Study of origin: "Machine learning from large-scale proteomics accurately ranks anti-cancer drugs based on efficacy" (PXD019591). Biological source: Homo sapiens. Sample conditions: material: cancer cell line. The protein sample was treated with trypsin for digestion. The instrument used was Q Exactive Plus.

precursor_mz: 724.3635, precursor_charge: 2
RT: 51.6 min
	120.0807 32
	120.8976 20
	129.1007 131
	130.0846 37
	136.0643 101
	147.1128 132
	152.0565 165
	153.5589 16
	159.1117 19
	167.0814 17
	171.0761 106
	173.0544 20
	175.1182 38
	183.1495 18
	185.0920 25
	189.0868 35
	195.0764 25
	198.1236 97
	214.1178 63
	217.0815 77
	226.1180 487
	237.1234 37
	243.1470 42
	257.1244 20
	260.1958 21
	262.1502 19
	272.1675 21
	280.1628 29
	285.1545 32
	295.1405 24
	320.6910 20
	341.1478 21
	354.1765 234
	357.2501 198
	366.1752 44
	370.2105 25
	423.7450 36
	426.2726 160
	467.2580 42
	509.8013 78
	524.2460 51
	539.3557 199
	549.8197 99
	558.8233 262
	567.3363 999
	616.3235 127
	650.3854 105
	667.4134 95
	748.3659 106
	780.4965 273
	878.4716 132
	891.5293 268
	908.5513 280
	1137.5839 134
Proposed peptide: TDPQQLQLS(ph)PLK - confident, 99%
Mods: phosphorylation on S9; Monoisotopic mass: 1446.7120 Da; Error: +0.3 ppm; Matched intensity: 67%; From protein: Ribonucleoside-diphosphate reductase subunit M2 (RRM2, P31350); Location: 12-23; Taxon: Homo sapiens; Precursor neutral mass: 1446.712 Da; Peptide ends: one end was not made by the enzyme; Residues whose order the peaks leave open: T1-D2, P3-Q5, L6-L8
Interpreted peaks: 147.11 = y1 +K, 260.20 = y2 +L, 357.25 = y3 +P, 524.25 = y4 +S(ph), 878.47 = y7 +LQL, 616.32 = y10 2+ +PQQ, 217.08 = b2 +TD, 129.10 = y1-H2O, 130.08 = y1-NH3, 426.27 = y4-H3PO4, 539.36 = y5-H3PO4, 667.41 = y6-H3PO4, 748.37 = y6-NH3, 780.50 = y7-H3PO4, 908.55 = y8-H3PO4, 567.34 = y10-H3PO4 2+, 189.09 = a2, 198.12 = internal-PQ-CO, 226.12 = internal-PQ, 257.12 = internal-QQ, 354.18 = internal-PQQ, 467.26 = internal-PQQL